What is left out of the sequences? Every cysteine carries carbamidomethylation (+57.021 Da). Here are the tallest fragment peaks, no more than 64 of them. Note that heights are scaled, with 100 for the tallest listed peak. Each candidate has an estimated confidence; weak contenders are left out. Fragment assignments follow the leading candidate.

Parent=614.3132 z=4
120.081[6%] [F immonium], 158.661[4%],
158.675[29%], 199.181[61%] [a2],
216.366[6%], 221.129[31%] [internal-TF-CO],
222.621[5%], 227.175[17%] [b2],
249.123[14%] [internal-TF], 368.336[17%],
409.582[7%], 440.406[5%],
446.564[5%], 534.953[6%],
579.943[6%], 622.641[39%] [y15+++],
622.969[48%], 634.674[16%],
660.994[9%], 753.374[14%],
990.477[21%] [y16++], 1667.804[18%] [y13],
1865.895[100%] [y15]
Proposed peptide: LLTFNPTYCALKELNDEERK
Posterior probability: 60%
Observed mass: 2453.224 Da

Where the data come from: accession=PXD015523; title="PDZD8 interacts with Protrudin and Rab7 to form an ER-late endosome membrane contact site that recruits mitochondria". Derived from Homo sapiens. Protease used: trypsin. Instrument used: Q Exactive Plus. The peak lists were processed by MaxQuant, which moves fragments of known charge to their 1+ m/z.